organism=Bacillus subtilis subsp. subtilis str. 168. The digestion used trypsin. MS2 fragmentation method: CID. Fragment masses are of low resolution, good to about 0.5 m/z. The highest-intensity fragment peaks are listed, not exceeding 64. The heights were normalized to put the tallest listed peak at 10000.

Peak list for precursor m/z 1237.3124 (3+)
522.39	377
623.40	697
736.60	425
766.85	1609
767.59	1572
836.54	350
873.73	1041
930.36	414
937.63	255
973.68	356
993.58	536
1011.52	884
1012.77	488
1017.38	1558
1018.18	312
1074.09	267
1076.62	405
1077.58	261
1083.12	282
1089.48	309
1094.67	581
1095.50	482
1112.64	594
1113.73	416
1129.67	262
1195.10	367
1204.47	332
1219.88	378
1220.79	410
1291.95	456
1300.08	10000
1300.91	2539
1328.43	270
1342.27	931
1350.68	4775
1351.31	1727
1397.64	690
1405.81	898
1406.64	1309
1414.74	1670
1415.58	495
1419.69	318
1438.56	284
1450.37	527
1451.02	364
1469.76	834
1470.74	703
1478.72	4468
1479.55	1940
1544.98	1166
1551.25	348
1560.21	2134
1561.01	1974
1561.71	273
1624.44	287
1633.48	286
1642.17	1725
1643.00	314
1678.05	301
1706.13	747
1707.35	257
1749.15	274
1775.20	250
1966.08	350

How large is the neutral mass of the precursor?
Evaluating 3 × (m/z − 1.00728) gives 3708.915 Da.

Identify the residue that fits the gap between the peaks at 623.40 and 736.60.
Gap: 113.20 | Match: leucine or isoleucine (L/I) | Residue mass: 113.08

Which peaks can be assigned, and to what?
- y4+, 522.39
- y5+, 623.40
- y6+, 736.60
- y13++, 766.85
- y15++, 873.73
- y17++, 973.68
- b9-H2O+, 993.58
- b9+, 1011.52
- y18++, 1017.38
- b10+, 1112.64
- b10+ M+1, 1113.73
- y32+++, 1204.47
- y23++, 1300.08
- y24++, 1350.68
- y25++, 1414.74
- b13-NH3+, 1419.69
- b26++, 1438.56
- y27-H2O++ or y27-NH3++, 1469.76
- y27++, 1478.72
- y28++, 1560.21
- b15+, 1678.05
- y30++, 1706.13

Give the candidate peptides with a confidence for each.
VTVEYYGAQTPLNQLSSINVPEARMLVITPYDK 99%

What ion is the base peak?
For m/z 1300.08, the assignment is y23++: the last 23 residues (PLNQLSSINVPEARMLVITPYDK), charge 2+.